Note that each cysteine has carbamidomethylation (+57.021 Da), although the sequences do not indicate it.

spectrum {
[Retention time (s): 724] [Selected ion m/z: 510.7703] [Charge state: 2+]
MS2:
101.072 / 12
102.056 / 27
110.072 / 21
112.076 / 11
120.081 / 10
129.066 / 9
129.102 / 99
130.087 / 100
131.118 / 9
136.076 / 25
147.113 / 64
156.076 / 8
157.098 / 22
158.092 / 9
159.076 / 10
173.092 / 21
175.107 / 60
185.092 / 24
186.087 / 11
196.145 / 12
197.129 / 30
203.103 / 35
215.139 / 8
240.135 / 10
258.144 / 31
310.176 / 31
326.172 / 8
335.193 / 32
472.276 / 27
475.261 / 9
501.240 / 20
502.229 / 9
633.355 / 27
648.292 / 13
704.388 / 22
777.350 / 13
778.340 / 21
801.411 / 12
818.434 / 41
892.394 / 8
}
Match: TTNAGQITSK
Assignment confidence: very high
Elemental formula: C41H73N13O17
Precursor error: +1.3 ppm
Explained intensity: 61%
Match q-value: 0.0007
Observed mass: 1019.526 Da
Annotated peaks: 101.072 -> Imm-Q; 129.066 -> internal-AG; 129.102 -> y1-H2O; 130.087 -> y1-NH3; 147.113 -> y1; 158.092 -> internal-NA-CO; 175.107 -> a2; 185.092 -> b2-H2O; 186.087 -> internal-NA; 197.129 -> internal-IT-H2O; 203.103 -> b2; 215.139 -> internal-IT; 335.193 -> y3; 633.355 -> y6; 704.388 -> y7; 801.411 -> y8-NH3; 818.434 -> y8

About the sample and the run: Derived from Oryza sativa. Seedlings treated with ethylene, proteins extracted in NP-40 IP buffer, GFP-Trap bead immunoprecipitation, elution in SDS loading buffer; LC-MS/MS on a Q Exactive. Conditions of this sample: material: etiolated seedlings; treatment: ethylene; dose: 10 μL/L; time: 8 h ethylene, 2-day-old seedlings; extract: GFP-Trap immunoprecipitation. The proteins were cleaved with trypsin. Instrument = Q Exactive.